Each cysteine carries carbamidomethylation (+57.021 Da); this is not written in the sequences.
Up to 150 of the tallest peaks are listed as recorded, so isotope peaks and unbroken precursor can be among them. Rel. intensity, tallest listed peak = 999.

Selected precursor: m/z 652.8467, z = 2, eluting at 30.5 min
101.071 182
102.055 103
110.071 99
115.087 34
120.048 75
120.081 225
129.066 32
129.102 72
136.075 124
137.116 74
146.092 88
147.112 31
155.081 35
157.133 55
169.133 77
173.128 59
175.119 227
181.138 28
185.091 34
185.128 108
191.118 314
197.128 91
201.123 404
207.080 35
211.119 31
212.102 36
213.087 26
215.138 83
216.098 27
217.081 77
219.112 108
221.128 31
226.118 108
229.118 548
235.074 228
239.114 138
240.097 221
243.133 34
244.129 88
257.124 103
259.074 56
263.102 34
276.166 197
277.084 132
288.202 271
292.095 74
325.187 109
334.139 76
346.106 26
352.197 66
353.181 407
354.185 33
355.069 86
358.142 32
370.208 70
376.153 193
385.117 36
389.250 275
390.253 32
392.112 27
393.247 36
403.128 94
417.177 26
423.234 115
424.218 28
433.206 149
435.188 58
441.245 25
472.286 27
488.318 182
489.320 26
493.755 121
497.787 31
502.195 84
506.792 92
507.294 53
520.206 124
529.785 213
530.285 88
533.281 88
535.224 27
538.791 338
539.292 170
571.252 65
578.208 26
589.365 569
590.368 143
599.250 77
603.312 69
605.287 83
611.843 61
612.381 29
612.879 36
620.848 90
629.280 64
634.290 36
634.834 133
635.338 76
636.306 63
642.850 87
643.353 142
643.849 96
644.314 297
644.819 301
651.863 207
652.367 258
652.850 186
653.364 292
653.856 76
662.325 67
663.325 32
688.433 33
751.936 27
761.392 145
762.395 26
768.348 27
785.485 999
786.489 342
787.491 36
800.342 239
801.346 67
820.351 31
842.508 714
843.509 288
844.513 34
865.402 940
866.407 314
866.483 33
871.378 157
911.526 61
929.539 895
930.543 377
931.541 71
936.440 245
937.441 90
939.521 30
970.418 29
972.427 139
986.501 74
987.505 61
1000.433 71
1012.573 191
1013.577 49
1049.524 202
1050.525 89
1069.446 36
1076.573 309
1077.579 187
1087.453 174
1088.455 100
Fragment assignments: y1+ +R 175.12; y2+ +T 276.17; y3+ +L 389.25; y4+ +V 488.32; y5+ +T 589.37; y6+ +V 688.43; y7+ +P 785.49; y7++ 393.25; y8+ +G 842.51; y9+ +S 929.54; y10+ +M(ox) 1076.57; y10++ 538.79; y11++ +E 603.31; b2+ +VE 229.12; b3+ +M(ox) 376.15; b5+ +SG 520.21; y9-H2O+ 911.53; y10-CH4SO+ 1012.57; y10-CH4SO++ 506.79; y10-H2O++ 529.79; b3-H2O+ 358.14; b5-H2O+ 502.20; b6-H2O+ 599.25; a2+ 201.12; p-CH4SO++ 620.85; p++ 652.85; internal GP 155.08; internal PV-CO 169.13; internal PV 197.13; internal M(ox)S-CO 207.08; internal LT 215.14; internal M(ox)S 235.07; internal EM(ox)-H2O 259.07; internal EM(ox) 277.08; internal M(ox)SG 292.10; E immonium 102.06; y3+ isotope 390.25; y4+ isotope 489.32; y10-CH4SO++ isotope 507.29; y10-H2O++ isotope 530.29; y10++ isotope 539.29; y5+ isotope 590.37; y7+ isotope 786.49; y7+ 2nd isotope 787.49; y8+ isotope 843.51; y8+ 2nd isotope 844.51; y9+ isotope 930.54; y9+ 2nd isotope 931.54; y10-CH4SO+ isotope 1013.58; y10+ isotope 1077.58
Ranked matches:
- VEM(ox)SGPVTVLTR (confidence 99%)
PTMs: oxidation on M3 | Precursor error: -1.3 ppm | Share of listed intensity explained: 48% | From protein: Methylcytosine dioxygenase TET2 (TET2, Q6N021) | Species: Homo sapiens | Neutral mass: 1303.679 Da | Order not shown by the fragments: none

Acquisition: Source organism: Homo sapiens. Experimental condition: strain: A549; material: cells; treatment: TNF-alpha; extract: FLAG-TNF receptor complex pull-down, in-gel digestion; method: SILAC labelling; fraction: 2. The digesting enzyme was trypsin. Method used for fragmentation: HCD.